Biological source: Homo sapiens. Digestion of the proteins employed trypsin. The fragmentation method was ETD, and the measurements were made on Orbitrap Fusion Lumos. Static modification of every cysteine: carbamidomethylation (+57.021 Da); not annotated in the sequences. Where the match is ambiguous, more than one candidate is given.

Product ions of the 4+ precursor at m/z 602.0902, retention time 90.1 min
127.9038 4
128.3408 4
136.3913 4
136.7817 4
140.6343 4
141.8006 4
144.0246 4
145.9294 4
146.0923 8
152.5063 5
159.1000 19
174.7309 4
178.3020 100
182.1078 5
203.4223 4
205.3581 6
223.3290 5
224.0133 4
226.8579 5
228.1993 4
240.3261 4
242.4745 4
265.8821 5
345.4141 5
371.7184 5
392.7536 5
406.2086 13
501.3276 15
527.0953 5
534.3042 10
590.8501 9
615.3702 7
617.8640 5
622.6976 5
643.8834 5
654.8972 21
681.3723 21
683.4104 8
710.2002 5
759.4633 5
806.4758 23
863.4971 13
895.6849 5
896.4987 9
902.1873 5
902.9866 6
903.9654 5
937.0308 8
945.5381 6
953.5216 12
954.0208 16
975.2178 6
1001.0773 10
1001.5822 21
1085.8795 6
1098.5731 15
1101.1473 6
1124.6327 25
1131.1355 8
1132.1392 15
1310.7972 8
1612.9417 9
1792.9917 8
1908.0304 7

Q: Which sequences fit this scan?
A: QYPKFNFVGKILGPQGNTIKR - confident

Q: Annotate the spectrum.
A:
ion	m/z
z1	159.1000
z4	501.3276
z5	615.3702
z11^2	590.8501
z12^2	654.8972
z13^2	683.4104
z15^2	806.4758
z16^2	863.4971
z17^2	937.0308
z18^2	1001.0773
z20^2	1131.1355
c1	146.0923
c3	406.2086
c4	534.3042
c5	681.3723
c9	1098.5731
c16^2	896.4987
c17^2	953.5216
c20^2	1124.6327
c17^2 iso1	954.0208
z18^2 iso1	1001.5822

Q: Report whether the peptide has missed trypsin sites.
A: The chain stayed uncut after K4, K10 and K20, which makes 3.

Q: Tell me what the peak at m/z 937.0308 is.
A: m/z 937.0308: z17^2, the last 17 residues (FNFVGKILGPQGNTIKR), charge 2+.

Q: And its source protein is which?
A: KH domain-containing, RNA-binding, signal transduction-associated protein 1 (KHDRBS1, Q07666), residues 166 to 186.